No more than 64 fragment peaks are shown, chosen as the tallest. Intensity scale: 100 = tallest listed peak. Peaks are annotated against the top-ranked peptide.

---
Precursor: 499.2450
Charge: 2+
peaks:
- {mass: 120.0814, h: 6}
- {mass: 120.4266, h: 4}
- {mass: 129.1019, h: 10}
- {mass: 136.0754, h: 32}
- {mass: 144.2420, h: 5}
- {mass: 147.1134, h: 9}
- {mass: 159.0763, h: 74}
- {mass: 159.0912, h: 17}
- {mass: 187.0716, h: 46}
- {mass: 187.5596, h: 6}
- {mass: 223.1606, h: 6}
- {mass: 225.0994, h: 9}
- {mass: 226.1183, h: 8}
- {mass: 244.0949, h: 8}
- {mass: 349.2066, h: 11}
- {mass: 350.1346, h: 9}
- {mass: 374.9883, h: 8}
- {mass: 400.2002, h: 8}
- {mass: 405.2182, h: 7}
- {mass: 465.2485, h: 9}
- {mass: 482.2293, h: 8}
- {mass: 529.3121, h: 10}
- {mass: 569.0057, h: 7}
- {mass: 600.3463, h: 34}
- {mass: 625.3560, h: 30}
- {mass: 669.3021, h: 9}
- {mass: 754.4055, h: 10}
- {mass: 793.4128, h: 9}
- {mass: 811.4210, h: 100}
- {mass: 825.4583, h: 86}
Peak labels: 147.1134 [y(1)]; 349.2066 [y(3)]; 625.3560 [y(5)]; 754.4055 [y(6)]; 811.4210 [y(7)]; 187.0716 [b(2)]; 244.0949 [b(3)]; 129.1019 [y(1)-H2O]; 793.4128 [y(7)-H2O]; 159.0763 [a(2)]; 350.1346 [internal-GEY]; 136.0754 [Y immonium]
Best match: DAGEYLTTK, 99%
Mods: none
Theoretical neutral mass: 996.4764 Da
Intensity explained: 58%
Source protein: Iron-sulfur clusters transporter ABCB7, mitochondrial (LOC113502724, A0A7E5WHM2)
Position in protein: 716-724

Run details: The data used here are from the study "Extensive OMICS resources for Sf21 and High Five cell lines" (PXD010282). The study covers Spodoptera frugiperda and Trichoplusia ni. Digestion enzyme: trypsin. Fragment peaks have been charge-reduced to 1+ wherever their charge could be determined.